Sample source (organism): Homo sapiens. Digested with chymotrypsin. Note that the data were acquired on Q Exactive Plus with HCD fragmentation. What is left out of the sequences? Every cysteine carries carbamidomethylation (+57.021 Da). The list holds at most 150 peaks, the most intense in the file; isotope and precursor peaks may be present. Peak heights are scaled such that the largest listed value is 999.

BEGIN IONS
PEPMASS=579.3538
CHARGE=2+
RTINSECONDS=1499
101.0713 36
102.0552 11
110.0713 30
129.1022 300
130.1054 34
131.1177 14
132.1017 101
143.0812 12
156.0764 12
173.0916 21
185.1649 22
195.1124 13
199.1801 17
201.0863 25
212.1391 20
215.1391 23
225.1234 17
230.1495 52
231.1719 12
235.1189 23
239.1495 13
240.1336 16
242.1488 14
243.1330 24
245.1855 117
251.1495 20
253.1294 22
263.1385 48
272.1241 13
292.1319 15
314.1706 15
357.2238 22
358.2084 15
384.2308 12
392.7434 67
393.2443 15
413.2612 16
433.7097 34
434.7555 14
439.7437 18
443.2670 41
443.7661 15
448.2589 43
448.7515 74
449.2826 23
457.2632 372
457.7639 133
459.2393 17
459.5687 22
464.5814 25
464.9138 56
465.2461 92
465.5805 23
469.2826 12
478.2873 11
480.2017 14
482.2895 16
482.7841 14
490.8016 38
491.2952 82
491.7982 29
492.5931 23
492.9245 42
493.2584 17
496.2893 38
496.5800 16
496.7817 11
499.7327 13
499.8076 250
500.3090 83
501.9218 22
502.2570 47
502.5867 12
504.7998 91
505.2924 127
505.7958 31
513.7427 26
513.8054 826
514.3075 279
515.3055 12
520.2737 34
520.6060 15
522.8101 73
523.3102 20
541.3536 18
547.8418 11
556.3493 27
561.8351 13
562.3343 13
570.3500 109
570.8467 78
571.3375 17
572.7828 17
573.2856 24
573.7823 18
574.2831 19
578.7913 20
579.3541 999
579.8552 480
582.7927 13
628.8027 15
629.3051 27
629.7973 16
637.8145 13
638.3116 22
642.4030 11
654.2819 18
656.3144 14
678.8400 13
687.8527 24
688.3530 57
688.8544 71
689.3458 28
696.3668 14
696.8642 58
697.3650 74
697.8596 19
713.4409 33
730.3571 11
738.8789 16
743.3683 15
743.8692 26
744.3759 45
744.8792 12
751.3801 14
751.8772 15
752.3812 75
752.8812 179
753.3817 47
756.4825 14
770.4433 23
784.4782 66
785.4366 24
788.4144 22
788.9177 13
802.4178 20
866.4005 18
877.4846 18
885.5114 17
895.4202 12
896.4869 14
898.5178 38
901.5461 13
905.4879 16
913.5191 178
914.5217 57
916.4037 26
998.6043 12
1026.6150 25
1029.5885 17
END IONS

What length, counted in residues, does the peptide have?
It contains 10 residues.

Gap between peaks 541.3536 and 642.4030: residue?
The residue mass of threonine (T) is 101.0477, which matches the gap of 101.0494.

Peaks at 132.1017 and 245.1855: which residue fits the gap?
The difference is 113.0838, which corresponds to leucine or isoleucine (L/I), residue mass 113.0841.

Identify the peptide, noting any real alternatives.
KQRKTAAELL
Confidence: confident

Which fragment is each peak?
579.3541 (precursor++), 513.8054 (b9++), 579.8552 (precursor++ 13C), 457.2632 (b8++), 514.3075 (QRKT internal), 913.5191 (b8), 457.7639 (b8++ 13C), 505.2924 (b9-NH3++), 245.1855 (y2), 570.3500 (precursor-H2O++), 132.1017 (y1), 504.7998 (b9-H2O++), 570.8467 (precursor-H2O++ 13C), 448.7515 (b8-NH3++), 392.7434 (b7++), 784.4782 (b7), 914.5217 (b8 13C), 230.1495 (KT internal), 448.2589 (b8-H2O++), 101.0713 (Imm-Q), 713.4409 (b6), 505.7958 (b9-NH3++ 13C), 201.0863 (AE internal), 243.1330 (EL internal), 215.1391 (EL-CO internal), 357.2238 (b6++), 173.0916 (TA internal), 212.1391 (KT-H2O internal), 541.3536 (b4), 225.1234 (EL-H2O internal), 240.1336 (b2-NH3), 413.2612 (b3), 314.1706 (AEL internal), 393.2443 (b7++ 13C), 896.4869 (b8-NH3), 756.4825 (a7), 272.1241 (AAE internal), 901.5461 (y8), 239.1495 (b2-H2O), 384.2308 (b7-NH3++), 143.0812 (AA internal), 102.0552 (Imm-E), 642.4030 (b5)

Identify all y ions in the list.
y1, y2 and y8.

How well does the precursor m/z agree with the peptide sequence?
+0.2 ppm, based on a calculated m/z of 579.3537.

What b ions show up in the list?
b3, b4, b5, b6, b7, b8 and b9.